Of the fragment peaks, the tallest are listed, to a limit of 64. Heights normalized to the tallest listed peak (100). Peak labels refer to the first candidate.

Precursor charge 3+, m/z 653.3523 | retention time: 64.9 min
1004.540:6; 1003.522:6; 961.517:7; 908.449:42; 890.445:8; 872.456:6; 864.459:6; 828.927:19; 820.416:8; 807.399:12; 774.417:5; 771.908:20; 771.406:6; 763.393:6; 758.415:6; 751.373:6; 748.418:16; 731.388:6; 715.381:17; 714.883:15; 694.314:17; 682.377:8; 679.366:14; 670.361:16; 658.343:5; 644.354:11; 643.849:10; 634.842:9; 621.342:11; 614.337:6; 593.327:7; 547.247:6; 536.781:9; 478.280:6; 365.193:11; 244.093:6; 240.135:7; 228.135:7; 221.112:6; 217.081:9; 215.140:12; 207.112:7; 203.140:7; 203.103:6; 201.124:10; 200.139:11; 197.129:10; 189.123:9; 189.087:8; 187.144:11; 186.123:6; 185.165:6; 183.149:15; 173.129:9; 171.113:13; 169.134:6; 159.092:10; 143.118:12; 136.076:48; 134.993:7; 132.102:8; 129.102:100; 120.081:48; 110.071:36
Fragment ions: 189.123 is y2 +VA | 228.135 is b2 +NL | 365.193 is b3 +H | 478.280 is b4 +L | 751.373 is b7 +TGD | 864.459 is b8 +I | 536.781 is b10²⁺ +HA | 593.327 is b11²⁺ +I | 643.849 is b12²⁺ +T | 679.366 is b13²⁺ +A | 714.883 is b14²⁺ +A | 771.908 is b15²⁺ +N | 828.927 is b16²⁺ +N | 171.113 is y2-H2O | 634.842 is b12-H2O²⁺ | 670.361 is b13-H2O²⁺ | 763.393 is b15-NH3²⁺ | 820.416 is b16-NH3²⁺ | 200.139 is a2 | 110.071 is imm. H | 644.354 is b12²⁺ isotope | 715.381 is b14²⁺ isotope
Candidates, best first:
1. NLHLTGDIHAITAANNLVA (firm, 99%)
PTMs: none; Formula: C85H140N26O27; Share of listed intensity explained: 32%; Backbone bonds with an ion: 13 of 18; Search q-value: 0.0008

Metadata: Species in the dataset: Escherichia coli and Homo sapiens. Conditions of this sample: strain: A549; material: cells. No protease was used to prepare these peptides. Instrument: Orbitrap Exploris 480 (fragmentation by HCD).